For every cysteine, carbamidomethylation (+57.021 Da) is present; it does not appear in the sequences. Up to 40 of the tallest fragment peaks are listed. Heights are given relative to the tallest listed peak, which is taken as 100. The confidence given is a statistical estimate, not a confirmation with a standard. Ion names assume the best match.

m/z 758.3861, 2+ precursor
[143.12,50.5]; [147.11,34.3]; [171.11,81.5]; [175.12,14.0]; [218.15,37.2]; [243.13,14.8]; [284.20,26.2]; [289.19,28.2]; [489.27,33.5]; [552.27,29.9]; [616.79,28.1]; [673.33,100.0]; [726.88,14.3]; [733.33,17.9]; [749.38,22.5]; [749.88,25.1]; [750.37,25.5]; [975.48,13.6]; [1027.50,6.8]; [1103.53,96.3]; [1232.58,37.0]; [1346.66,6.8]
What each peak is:
147.11 → y(1)+ +K
218.15 → y(2)+ +A
289.19 → y(3)+ +A
489.27 → y(5)+ +AE
733.33 → y(7)+ +ED
975.48 → y(9)+ +NK
1103.53 → y(11)+ +GA
552.27 → y(11)++
1232.58 → y(12)+ +E
616.79 → y(12)++
673.33 → y(13)++ +L
171.11 → b(2)+ +AV
284.20 → b(3)+ +L
1027.50 → b(10)+
143.12 → a(2)+
749.38 → precursor-H2O++
243.13 → int(LE)
749.88 → precursor-H2O++ iso1
Proposed peptide: AVLEGANKEDAEAAK (high)
Modifications: none | Formula: C63H106N18O25 | Matched intensity: 92% | Cleavages seen: 9 of 14 | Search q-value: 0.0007 | Order not shown by the fragments: A1-V2, G5-A6, N7-K8, E9-D10, A11-E12

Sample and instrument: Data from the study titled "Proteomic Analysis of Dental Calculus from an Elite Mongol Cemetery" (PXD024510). Conditions of this sample: organism: Homo sapiens; material: dental calculus (archaeological); extract: SP3 protein extraction, trypsin digest. Digestion: trypsin. Tandem mass spectra were obtained on Q Exactive.